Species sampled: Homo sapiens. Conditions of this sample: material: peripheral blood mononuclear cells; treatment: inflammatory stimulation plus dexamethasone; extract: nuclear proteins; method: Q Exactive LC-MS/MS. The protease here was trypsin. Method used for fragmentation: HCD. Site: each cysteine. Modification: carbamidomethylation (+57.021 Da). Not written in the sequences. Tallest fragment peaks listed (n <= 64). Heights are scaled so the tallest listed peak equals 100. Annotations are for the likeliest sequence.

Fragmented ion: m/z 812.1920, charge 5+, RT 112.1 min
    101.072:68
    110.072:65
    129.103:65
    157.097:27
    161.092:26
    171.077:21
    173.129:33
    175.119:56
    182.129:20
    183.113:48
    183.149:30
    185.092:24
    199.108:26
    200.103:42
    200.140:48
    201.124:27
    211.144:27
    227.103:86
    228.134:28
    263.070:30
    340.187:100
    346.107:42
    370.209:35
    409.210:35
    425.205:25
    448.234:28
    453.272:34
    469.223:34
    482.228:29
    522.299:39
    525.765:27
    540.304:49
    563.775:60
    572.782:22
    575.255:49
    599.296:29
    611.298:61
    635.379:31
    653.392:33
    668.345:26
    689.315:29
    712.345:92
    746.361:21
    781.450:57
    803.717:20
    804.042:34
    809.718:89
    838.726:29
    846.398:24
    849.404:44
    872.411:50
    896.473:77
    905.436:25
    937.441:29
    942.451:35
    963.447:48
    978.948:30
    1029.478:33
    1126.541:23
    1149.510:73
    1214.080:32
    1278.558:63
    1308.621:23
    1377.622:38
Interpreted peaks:
ion	m/z
y1 +R	175.119
y3 +CI	448.234
y4 +Y	611.298
y5 +T	712.345
y6 +H	849.404
y6^2	425.205
y7 +N	963.447
y7^2	482.228
y9 +GE	1149.510
y9^2	575.255
y10 +E	1278.558
y11 +V	1377.622
y11^2	689.315
y16^2	978.948
y17^2 +T	1029.478
y21^2	1214.080
y21^3	809.718
y22^3 +S	838.726
y23^3 +T	872.411
y24^3 +V	905.436
b2 +IP	211.144
b3 +E	340.187
b4 +I	453.272
b5 +S	540.304
b6 +I	653.392
b7 +Q	781.450
b8 +D	896.473
b6-18	635.379
b10-18	1126.541
a2	183.149
internal-SP-28	157.097
internal-IS-28	173.129
internal-IS-18	183.113
internal-SP	185.092
internal-PE-28	199.108
internal-AQ	200.103
internal-QV-28	200.140
internal-IS	201.124
internal-PE	227.103
internal-QV	228.134
internal-DM[Oxidation]	263.070
internal-PSGK	370.209
immonium Q	101.072
immonium H	110.072
Assignment: IPEISIQDM[Oxidation]TAQVTSPSGKTHEAEIVEGENHTYCIR
Estimated confidence: strong
Mods: oxidation on M9
Calculated monoisotopic mass: 4055.9205 Da
Error: +0.8 ppm
Organism: Homo sapiens